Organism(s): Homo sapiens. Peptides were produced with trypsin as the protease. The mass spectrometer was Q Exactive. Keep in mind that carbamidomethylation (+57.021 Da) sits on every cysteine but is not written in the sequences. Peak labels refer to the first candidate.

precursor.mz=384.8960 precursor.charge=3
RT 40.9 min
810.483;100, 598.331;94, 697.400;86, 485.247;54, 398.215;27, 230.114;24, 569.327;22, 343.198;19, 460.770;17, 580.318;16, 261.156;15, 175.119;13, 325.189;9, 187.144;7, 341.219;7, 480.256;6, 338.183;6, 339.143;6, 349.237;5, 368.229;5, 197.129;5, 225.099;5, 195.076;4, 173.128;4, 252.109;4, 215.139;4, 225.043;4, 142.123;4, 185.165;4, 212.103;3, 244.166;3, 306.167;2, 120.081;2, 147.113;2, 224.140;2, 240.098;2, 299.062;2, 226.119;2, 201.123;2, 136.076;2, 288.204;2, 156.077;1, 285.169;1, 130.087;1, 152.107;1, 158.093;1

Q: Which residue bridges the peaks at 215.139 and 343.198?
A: gap=128.059; residue=glutamine (Q); residue mass=128.059

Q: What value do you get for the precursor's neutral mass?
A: 1151.666 Da, found by subtracting 1.00728 from the m/z and multiplying the difference by 3.

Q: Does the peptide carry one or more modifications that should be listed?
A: No.

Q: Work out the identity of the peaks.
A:
* 147.11 = y(1)
* 261.16 = y(2)
* 398.22 = y(3)
* 485.25 = y(4)
* 598.33 = y(5)
* 697.40 = y(6)
* 810.48 = y(7)
* 215.14 = b(2)
* 343.20 = b(3)
* 130.09 = y(1)-NH3
* 580.32 = y(5)-H2O
* 460.77 = y(8)-H2O 2+
* 197.13 = b(2)-H2O
* 325.19 = b(3)-H2O
* 187.14 = a(2)
* 173.13 = int(LS-CO)
* 201.12 = int(LS)
* 212.10 = int(TQ-H2O)
* 225.10 = int(SH)
* 230.11 = int(TQ)
* 252.11 = int(HN)
* 338.18 = int(LSH)
* 339.14 = int(SHN)
* 341.22 = int(QLV)

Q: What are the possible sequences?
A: ITQLVLSHNK
ID confidence: secure
Lower-ranked matches: none found

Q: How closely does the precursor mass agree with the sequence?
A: The m/z should be 384.8960 in theory, so the error is -0.1 ppm.

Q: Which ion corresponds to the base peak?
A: Identity of m/z 810.483: y(7) - the last 7 residues (LVLSHNK), charge 1+.